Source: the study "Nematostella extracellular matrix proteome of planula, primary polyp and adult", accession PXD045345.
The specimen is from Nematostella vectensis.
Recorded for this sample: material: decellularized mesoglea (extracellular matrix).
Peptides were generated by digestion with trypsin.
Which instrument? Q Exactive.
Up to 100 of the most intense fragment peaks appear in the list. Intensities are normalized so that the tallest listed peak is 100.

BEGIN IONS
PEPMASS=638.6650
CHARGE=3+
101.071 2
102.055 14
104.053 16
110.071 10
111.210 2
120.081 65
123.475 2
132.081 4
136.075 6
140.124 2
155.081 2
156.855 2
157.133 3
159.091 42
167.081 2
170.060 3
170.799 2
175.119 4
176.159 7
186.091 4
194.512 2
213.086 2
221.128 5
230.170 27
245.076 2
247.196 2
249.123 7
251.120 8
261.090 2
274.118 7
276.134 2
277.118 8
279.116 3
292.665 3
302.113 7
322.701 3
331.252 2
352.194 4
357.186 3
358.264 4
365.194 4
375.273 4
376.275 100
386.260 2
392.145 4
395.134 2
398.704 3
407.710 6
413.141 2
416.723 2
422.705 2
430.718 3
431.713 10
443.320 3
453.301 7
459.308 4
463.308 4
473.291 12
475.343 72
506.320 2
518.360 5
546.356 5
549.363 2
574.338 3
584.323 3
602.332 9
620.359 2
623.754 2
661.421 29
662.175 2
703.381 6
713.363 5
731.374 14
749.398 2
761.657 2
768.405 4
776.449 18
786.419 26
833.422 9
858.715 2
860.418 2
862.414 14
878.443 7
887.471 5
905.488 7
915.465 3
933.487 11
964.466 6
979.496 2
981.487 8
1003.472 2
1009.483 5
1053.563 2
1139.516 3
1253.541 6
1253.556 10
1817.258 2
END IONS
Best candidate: K[+229.1629]DEEMFEDWVK[+229.1629] (95%)
Modifications: a TMT 6/10/11-plex tag on K1 and a TMT 6/10/11-plex tag on K11 | Molecular formula: C81[13C]8H134N16[15N]2O26S | Calculated mass: 1912.9646 Da | Bonds covered: 9 of 10 | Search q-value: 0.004 | Observed mass: 1912.973 Da | Order taken from the database: K1-D2
Marked peaks:
| m/z | ion |
|---|---|
| 376.275 | y1 |
| 475.343 | y2 |
| 120.081 | Imm-F |
| 159.091 | Imm-W |
| 661.421 | y3 |
| 230.170 | whole tag |
| 776.449 | y4 |
| 104.053 | Imm-M |
| 731.374 | b4 |
| 862.414 | b5 |
| 102.055 | Imm-E |
| 473.291 | b2 |
| 1253.556 | b8 |
| 431.713 | b5++ |
| 602.332 | b3 |
| 277.118 | int FE |
| 981.487 | a6 |
| 251.120 | int MF-CO |
| 905.488 | y5 |
| 249.123 | int FE-CO |
| 302.113 | int DW |
| 274.118 | int DW-CO |
| 703.381 | a4 |
| 713.363 | b4-H2O |
| 1009.483 | b6 |
| 392.145 | int FED |
| 358.264 | y1-H2O |
| 357.186 | b4-H2O++ |
| 322.701 | y3-NH3++ |
| 279.116 | int MF |
| 574.338 | a3 |
| 292.665 | b3-H2O++ |
| 584.323 | b3-H2O |
| 245.076 | int DE |
| 422.705 | b5-H2O++ |
| 261.090 | int EM |